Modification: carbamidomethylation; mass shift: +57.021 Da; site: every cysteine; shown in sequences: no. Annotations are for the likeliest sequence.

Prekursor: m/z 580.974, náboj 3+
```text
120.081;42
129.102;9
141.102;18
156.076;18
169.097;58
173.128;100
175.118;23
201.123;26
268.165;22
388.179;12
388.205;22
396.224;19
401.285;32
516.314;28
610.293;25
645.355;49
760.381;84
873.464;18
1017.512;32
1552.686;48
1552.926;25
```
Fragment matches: 175.12 y1 +R | 401.29 y3 +LI | 516.31 y4 +D | 645.36 y5 +E | 760.38 y6 +D | 873.46 y7 +L | 1017.51 y9 +GS | 201.12 b2 +SL | 173.13 a2 | 141.10 PA-CO internal | 169.10 PA internal | 268.17 PAV internal | 396.22 PAVQ internal
Sequences that fit:
1. SLPAVQQGSLDEDLIR (almost certain)
Monoisotopic mass: 1739.9054 Da
Intensity explained: 72%
Taxon: Bos taurus
Neutral mass: 1739.900 Da

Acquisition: Species of origin: Bos taurus. The study asks how infection with the parasite Theileria annulata changes the protein cargo of extracellular vesicles released by host cells. EV were isolated from a bovine lymphosarcoma cell line (BL20) and the same line infected in vitro with T. annulata (TBL20), with six biological replicates each, and compared by label-free proteomics. Experimental condition: strain: TBL20 (BL20 infected with Theileria annulata Hissar); material: extracellular vesicles from culture supernatant; treatment: Theileria annulata infection; time: 12 hours conditioning; medium: RPMI with 20% EV-depleted fetal calf serum; extract: ultracentrifugation EV pellet, tryptic digest. The protein sample was treated with trypsin for digestion. MS used: Q Exactive.